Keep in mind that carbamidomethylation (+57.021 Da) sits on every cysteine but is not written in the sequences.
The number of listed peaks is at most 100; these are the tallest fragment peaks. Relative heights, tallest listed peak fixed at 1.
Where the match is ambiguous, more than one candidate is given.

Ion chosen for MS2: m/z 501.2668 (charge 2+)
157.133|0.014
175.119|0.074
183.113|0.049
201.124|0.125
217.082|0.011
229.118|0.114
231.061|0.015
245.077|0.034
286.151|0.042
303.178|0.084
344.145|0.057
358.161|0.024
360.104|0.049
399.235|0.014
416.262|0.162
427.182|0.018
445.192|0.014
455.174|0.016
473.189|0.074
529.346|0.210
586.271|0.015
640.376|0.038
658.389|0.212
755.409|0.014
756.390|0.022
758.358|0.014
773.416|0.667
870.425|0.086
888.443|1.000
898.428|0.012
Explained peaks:
175.119 y(1)
201.124 a(2)
217.082 internal DE-CO
229.118 b(2)
231.061 internal DD
245.077 internal DE
286.151 y(2)-NH3
303.178 y(2)
344.145 b(3)
358.161 internal DEL
360.104 internal DDE
399.235 y(3)-NH3
416.262 y(3)
445.192 a(4)
455.174 b(4)-H2O
473.189 b(4)
529.346 y(4)
586.271 b(5)
640.376 y(5)-H2O
658.389 y(5)
755.409 y(6)-H2O
756.390 y(6)-NH3
773.416 y(6)
870.425 y(7)-H2O
888.443 y(7)
Peptide candidates:
- IDDELIQR (prob. 99%)
Mods: none
Calculated mass: 1000.5189 Da
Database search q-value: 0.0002
Order not shown by the fragments: none

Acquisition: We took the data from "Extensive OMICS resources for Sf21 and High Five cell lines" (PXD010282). The study covers Spodoptera frugiperda and Trichoplusia ni. The sample: strain: High Five; material: cells; extract: tryptic peptides, high pH reversed-phase prefractionated; method: MaxQuant Andromeda peak list, HCD FTMS. The proteins were cleaved with trypsin. Where isotope peaks gave a fragment's charge, it was converted to its singly charged m/z.